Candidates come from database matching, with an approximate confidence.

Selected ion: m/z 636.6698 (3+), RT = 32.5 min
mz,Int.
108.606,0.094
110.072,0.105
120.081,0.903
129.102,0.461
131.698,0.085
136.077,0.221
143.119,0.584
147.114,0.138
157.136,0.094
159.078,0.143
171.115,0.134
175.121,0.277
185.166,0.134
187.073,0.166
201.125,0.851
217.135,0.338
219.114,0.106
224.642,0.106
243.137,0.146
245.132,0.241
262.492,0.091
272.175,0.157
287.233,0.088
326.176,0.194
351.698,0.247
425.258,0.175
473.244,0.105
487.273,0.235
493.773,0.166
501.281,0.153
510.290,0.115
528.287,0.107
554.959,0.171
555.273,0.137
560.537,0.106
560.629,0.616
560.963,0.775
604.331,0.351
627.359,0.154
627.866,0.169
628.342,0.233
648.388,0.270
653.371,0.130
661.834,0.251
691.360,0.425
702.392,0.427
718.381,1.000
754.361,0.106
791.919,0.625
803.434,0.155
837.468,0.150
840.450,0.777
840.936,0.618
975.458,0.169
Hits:
  DLPFLDMGHTKLDLHR (99%)
Elemental formula: C85H134N24O24S
Monoisotopic mass: 1906.9724 Da
Share of listed intensity explained: 54%
Bond coverage: 9 of 15
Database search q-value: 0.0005
Peak identities: {"imm H": 110.07, "imm F": 120.08, "y1": 175.12, "a2": 201.13, "internal PF-CO": 217.14, "internal PF": 245.13, "b3": 326.18, "y3": 425.26, "b4": 473.24, "y8-H2O++": 501.28, "y8++": 510.29, "b10-H2O++": 555.27, "y14+++": 560.63, "y14+++ isotope": 560.96, "y10++": 604.33, "y5": 653.37, "y11++": 661.83, "y12++": 718.38, "y13++": 791.92, "y14++": 840.45}

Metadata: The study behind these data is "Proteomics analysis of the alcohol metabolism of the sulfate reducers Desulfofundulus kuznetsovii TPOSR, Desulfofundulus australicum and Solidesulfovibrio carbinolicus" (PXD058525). Recorded for this sample: material: cells; genotype: wild type; treatment: electron donor: methanol; dose: 20 mM; medium: sulfate basal medium with cobalt and vitamin B12; time: mid-exponential phase. The digestion used trypsin. Instrument: Orbitrap Exploris 480 (fragmentation by HCD).